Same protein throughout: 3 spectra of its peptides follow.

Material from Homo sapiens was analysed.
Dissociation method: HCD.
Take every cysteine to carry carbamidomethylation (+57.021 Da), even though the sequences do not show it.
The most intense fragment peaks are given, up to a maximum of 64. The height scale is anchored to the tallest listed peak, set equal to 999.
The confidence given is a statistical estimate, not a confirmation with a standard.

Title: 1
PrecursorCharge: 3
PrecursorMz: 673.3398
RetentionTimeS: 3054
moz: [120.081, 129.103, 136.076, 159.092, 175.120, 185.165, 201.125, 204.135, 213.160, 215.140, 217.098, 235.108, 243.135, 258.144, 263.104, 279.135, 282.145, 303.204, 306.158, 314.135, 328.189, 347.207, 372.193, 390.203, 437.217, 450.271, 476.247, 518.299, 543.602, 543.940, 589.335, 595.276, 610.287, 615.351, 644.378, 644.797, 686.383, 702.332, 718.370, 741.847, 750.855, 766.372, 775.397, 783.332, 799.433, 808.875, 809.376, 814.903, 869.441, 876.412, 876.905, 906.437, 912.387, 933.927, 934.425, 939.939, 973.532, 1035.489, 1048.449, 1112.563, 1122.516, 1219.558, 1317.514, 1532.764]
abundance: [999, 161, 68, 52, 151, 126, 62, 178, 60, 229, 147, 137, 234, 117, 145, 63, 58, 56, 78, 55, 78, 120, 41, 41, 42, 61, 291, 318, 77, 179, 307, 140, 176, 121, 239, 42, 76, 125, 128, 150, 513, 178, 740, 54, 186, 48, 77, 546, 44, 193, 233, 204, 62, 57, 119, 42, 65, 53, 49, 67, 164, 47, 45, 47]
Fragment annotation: 175.120 = y1 +R | 347.207 = y3 +AT | 476.247 = y4 +E | 589.335 = y5 +L | 718.370 = y6 +E | 775.397 = y7 +G | 906.437 = y8 +M | 1035.489 = y9 +E | 1122.516 = y10 +S | 1219.558 = y11 +P | 610.287 = y11^2 | 702.332 = y13^2 +PS | 750.855 = y14^2 +P | 258.144 = b2 +KE | 518.299 = b4 +LF | 615.351 = b5 +P | 799.433 = b7 +PS | 1112.563 = b10 +PSE | 644.797 = y12-H2O^2 | 741.847 = y14-H2O^2 | 215.140 = EL-CO internal | 243.135 = EL internal | 282.145 = PPS internal | 314.135 = PSE internal | 372.193 = ELF-H2O internal | 390.203 = ELF internal | 595.276 = PPSPSE internal | 120.081 = immonium F
Leading candidate: KELFPPSPSEMGELEATR, secure, 99%

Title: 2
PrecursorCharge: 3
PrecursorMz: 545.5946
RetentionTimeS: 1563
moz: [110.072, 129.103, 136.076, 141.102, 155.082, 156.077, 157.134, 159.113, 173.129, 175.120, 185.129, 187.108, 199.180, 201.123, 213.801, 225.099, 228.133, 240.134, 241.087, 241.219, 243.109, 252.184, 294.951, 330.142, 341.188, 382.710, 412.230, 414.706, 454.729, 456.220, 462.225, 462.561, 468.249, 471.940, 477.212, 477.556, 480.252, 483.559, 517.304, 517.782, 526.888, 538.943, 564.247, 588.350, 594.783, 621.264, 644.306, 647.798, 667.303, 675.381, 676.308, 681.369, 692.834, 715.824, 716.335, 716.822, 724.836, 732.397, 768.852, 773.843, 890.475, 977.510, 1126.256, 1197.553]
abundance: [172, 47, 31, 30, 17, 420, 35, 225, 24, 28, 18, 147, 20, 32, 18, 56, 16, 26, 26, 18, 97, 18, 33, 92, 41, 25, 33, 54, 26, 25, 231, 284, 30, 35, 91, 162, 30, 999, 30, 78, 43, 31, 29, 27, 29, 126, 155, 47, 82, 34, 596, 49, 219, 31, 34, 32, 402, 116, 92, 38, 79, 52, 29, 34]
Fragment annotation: 156.077 = y1 +H | 243.109 = y2 +S | 330.142 = y3 +S | 477.212 = y4 +F | 564.247 = y5 +S | 621.264 = y6 +G | 647.798 = y12^2 | 676.308 = y13^2 +G | 724.836 = y14^2 +P | 483.559 = y14^3 | 187.108 = b2 +VS | 225.099 = y2-H2O | 644.306 = y13-CH4SO^2 | 667.303 = y13-H2O^2 | 692.834 = y14-CH4SO^2 | 715.824 = y14-H2O^2 | 159.113 = a2 | 155.082 = PG internal | 412.230 = PGTR internal | 110.072 = immonium H
Leading candidate: VSPGTRPTAM[Oxidation]GSFSSH, secure, 99%

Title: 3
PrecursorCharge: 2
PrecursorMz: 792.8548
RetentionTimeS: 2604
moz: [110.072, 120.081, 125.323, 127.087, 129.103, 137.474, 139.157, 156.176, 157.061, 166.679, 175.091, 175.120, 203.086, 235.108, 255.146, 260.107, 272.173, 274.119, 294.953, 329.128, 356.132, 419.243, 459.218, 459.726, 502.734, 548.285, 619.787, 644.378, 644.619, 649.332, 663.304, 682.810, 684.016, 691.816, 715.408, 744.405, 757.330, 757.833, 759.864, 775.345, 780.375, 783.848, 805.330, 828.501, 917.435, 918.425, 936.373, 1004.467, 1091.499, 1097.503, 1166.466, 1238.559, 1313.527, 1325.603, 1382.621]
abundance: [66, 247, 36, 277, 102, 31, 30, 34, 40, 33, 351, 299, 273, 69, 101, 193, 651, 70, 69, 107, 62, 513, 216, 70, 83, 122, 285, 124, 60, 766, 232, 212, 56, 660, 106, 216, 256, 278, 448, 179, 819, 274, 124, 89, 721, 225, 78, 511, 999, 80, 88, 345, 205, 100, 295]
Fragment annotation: 175.120 = y1 +R | 272.173 = y2 +P | 419.243 = y3 +F | 548.285 = y4 +E | 649.332 = y5 +T | 780.375 = y6 +M | 917.435 = y7 +H | 459.218 = y7^2 | 1004.467 = y8 +S | 502.734 = y8^2 | 1091.499 = y9 +S | 1238.559 = y10 +F | 619.787 = y10^2 | 1325.603 = y11 +S | 663.304 = y11^2 | 1382.621 = y12 +G | 691.816 = y12^2 | 757.330 = y13^2 +M | 203.086 = b2 +AM | 260.107 = b3 +G | 805.330 = b8 | 936.373 = b9 +M | 1166.466 = b11 +TE | 1313.527 = b12 +F | 255.146 = y2-NH3 | 682.810 = y12-H2O^2 | 329.128 = b4-H2O | 175.091 = a2 | 783.848 = precursor-H2O^2 | 235.108 = SF internal | 110.072 = immonium H | 120.081 = immonium F | 757.833 = y13^2+i
Leading candidate: AMGSFSSHMTEFPR, secure, 99%

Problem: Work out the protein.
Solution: Basic helix-loop-helix ARNT-like protein 2 (BMAL2, Q8WYA1).

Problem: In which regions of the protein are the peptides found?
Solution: VSPGTRPTAMGSFSSH (29-44), AMGSFSSHMTEFPR (37-50), KELFPPSPSEMGELEATR (559-576).

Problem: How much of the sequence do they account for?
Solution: 6% (40 of 636 residues).